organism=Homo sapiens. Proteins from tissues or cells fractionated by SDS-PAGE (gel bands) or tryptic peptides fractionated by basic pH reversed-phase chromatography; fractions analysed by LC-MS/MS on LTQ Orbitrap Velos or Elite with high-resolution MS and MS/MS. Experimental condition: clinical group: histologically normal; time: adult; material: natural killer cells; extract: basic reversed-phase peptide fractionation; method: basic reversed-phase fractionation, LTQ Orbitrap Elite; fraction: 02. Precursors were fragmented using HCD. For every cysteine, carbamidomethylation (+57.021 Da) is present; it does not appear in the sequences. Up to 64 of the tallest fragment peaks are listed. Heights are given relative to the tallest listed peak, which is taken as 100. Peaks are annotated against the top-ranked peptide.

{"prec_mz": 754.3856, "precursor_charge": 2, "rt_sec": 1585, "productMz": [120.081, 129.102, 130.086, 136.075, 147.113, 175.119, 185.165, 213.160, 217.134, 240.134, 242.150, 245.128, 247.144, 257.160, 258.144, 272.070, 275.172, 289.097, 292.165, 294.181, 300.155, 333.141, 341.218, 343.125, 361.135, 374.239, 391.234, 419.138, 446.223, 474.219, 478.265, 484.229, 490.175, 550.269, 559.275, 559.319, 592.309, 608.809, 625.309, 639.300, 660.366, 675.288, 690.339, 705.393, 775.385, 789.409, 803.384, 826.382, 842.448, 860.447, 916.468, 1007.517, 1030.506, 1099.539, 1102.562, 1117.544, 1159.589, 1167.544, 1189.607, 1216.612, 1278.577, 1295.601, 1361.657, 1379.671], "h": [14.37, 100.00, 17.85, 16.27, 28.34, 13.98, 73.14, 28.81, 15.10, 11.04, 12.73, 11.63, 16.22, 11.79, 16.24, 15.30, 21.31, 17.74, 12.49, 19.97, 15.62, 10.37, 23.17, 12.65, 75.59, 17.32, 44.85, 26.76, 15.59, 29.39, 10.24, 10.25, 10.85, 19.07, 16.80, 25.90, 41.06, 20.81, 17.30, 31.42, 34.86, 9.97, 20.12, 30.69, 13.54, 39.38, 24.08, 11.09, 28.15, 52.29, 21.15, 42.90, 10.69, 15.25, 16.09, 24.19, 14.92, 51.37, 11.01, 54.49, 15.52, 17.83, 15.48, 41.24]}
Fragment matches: 120.081 [imm(F)], 129.102 [y(1)-H2O], 130.086 [y(1)-NH3], 136.075 [imm(Y)], 147.113 [y(1)], 292.165 [b(2)], 294.181 [y(2)], 391.234 [y(3)], 478.265 [y(4)], 550.269 [b(11)-H2O²⁺], 559.275 [b(11)²⁺], 592.309 [y(6)], 608.809 [y(12)²⁺], 625.309 [int PYHIGG], 690.339 [y(13)²⁺], 705.393 [y(7)], 775.385 [a(7)], 803.384 [b(7)], 842.448 [y(8)], 916.468 [b(8)], 1030.506 [b(10)], 1099.539 [b(11)-H2O], 1102.562 [y(10)], 1117.544 [b(11)], 1159.589 [y(11)], 1216.612 [y(12)], 1361.657 [b(13)], 1379.671 [y(13)]
Match: KYGGPYHIGGSPFK
Probability: 0.99
Other contenders: none close
Formula: C72H102N18O18
Monoisotopic mass: 1506.7619 Da
Mass error: -3.5 ppm
From protein: Filamin-A (FLNA, P21333)
Location: 2500-2513
Precursor neutral mass: 1506.757 Da
Residues whose order the peaks leave open: P5-Y6